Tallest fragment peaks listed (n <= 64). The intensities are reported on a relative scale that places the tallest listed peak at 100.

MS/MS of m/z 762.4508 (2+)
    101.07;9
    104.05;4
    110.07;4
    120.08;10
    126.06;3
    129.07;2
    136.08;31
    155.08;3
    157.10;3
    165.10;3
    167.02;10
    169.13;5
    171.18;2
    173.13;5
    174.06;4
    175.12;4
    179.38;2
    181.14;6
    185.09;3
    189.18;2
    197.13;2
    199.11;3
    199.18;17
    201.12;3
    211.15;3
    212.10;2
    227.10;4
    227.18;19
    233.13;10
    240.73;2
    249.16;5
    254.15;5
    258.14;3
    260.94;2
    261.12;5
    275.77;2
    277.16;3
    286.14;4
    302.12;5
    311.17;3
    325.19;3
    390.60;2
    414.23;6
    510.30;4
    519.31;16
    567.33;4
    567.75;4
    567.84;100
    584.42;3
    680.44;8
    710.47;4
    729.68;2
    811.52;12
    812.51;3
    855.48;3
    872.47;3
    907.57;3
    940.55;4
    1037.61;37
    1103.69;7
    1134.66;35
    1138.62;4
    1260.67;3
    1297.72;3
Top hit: LLYPPETGLFLVR(+6) (confidence 99%)
Backbone bonds with an ion: 7 of 12; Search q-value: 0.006; Source protein: Tyrosine-protein kinase CSK (CSK, P41240); Taxon: Homo sapiens; Order not fixed by the main ion series: G8-V12
Peak labels: y1 at 181.14, y6 at 710.47, y7 at 811.52, y8 at 940.55, y9 at 1037.61, y9++ at 519.31, y10 at 1134.66, y10++ at 567.84, y11 at 1297.72, b2 at 227.18, y9-H2O++ at 510.30, a2 at 199.18, internal-PE-CO at 199.11, internal-PE at 227.10, internal-YP-CO at 233.13, internal-LY-CO at 249.16, internal-YP at 261.12, internal-LY at 277.16, imm. F at 120.08, imm. Y at 136.08

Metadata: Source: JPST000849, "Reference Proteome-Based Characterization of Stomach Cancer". The origin of the sample is Homo sapiens. Conditions of this sample: strain: SNU-1; material: cells; health: stomach cancer; fraction: fraction 7. The digestion used trypsin. The mass spectrometer used was Q Exactive, with HCD as the fragmentation method.